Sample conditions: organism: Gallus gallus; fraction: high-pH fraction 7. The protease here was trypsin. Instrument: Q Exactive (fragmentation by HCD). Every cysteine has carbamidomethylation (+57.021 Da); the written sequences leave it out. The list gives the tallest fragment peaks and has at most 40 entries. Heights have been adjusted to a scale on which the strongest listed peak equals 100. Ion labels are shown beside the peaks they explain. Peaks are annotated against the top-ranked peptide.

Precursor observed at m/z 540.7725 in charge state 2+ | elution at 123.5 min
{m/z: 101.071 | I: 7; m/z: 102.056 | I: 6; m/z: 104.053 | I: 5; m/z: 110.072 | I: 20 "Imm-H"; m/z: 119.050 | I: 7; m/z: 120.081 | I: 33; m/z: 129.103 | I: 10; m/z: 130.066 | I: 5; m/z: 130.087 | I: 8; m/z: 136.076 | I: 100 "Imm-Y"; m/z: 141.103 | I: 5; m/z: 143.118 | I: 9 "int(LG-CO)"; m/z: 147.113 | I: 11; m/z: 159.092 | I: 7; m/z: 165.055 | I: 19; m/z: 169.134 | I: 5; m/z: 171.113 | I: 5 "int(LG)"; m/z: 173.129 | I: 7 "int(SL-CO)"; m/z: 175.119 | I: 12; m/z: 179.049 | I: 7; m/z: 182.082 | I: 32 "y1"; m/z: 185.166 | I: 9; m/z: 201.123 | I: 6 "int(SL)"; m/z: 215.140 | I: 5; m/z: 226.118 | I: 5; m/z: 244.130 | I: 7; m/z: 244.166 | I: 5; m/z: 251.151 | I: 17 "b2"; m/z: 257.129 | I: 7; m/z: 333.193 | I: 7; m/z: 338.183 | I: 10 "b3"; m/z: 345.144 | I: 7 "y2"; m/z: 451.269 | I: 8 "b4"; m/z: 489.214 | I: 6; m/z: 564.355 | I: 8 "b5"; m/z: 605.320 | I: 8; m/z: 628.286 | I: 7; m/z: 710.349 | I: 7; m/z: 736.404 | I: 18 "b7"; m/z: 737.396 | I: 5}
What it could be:
#1 LHSLLGDYY, firm
Modified residues: none
Chemical formula: C51H73N11O15
Intensity explained: 52%
Bond coverage: 6 of 8
Termini: one end was not made by the enzyme
Order taken from the database: L1-H2, G6-D7